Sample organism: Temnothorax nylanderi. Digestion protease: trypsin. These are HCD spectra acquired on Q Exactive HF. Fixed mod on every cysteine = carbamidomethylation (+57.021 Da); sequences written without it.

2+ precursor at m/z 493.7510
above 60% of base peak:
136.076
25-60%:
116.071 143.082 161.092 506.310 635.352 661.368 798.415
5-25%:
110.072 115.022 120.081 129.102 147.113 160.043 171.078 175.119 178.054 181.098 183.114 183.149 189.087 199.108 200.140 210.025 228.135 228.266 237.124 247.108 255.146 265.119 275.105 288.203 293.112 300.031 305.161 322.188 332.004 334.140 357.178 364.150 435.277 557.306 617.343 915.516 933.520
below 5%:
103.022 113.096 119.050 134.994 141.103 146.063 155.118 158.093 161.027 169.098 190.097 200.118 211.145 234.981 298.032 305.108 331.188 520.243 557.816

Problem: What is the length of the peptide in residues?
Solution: The peptide has 8 residues.

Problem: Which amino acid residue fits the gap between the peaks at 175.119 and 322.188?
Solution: The distance between the peaks is 147.069, which fits the residue mass of phenylalanine (F), 147.068.

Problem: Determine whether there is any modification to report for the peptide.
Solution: No modification to report.

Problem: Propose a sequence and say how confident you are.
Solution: STYEALFR
How sure: confident, 99%

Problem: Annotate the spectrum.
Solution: 120.081 [immonium F]; 136.076 [immonium Y]; 158.093 [y1-NH3+]; 161.092 [a2+]; 171.078 [b2-H2O+]; 175.119 [y1+]; 189.087 [b2+]; 237.124 [int. TY-CO]; 247.108 [int. TY-H2O]; 265.119 [int. TY]; 275.105 [int. YE-H2O]; 293.112 [int. YE]; 305.161 [y2-NH3+]; 322.188 [y2+]; 334.140 [b3-H2O+]; 364.150 [int. YEA]; 435.277 [y3+]; 506.310 [y4+]; 617.343 [y5-H2O+]; 635.352 [y5+]; 798.415 [y6+]

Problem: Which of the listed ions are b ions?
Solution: b2.

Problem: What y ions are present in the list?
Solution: y1, y2, y3, y4, y5 and y6.

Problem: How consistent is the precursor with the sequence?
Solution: Theoretical m/z 493.7507; mass error +0.6 ppm.

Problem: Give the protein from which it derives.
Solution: Glucosidase II subunit alpha (LOC112464816, A0A6J1QYN0, Temnothorax curvispinosus), residues 578 to 585 (not unique: other genes encoding it, 1).